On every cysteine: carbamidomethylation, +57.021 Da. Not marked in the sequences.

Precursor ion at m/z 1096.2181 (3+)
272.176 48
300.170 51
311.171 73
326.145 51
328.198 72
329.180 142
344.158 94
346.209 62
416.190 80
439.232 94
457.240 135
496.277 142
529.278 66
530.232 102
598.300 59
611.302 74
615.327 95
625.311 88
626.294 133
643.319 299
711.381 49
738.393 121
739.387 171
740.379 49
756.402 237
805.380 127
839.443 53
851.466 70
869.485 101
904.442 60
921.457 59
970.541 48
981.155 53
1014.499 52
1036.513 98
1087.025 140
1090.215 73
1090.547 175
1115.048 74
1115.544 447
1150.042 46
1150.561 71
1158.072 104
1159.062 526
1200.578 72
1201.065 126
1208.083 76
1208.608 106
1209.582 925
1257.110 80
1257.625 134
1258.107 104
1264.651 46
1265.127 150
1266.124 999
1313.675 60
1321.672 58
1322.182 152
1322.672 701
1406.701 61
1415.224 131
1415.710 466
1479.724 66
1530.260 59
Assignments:
1115.544: y20^2
1159.062: y21^2 +S
1266.124: y23^2 +VN[Deamidated]
1415.710: y26^2 +TVV
1479.724: y28^2 +GA
329.180: b4
457.240: b6 +GA
921.457: y17-17^2
1150.042: y21-18^2
1150.561: y21-17^2
1208.083: y22-17^2
1257.110: y23-18^2
1406.701: y26-18^2
311.171: b4-18
439.232: b6-18
1090.215: p-18^3
1090.547: p-17^3
Assignment: LAGSGATVVVN[Deamidated]SFHSRDEGERTVQEIVDAGGK (prob. 0.55)
Observed mass: 3285.632 Da

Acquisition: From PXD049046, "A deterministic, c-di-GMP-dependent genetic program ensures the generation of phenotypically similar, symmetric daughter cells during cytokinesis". The biological source of the sample is Myxococcus xanthus. The sample: material: cells; treatment: biotin 100 µM and cephalexin 35 µg/ml; time: 4 h; medium: 1% CTT liquid medium; extract: streptavidin enrichment of biotinylated proteins, on-bead tryptic digest. Digestion was done with trypsin. MS2 spectra: HCD, acquired on Orbitrap Exploris 480.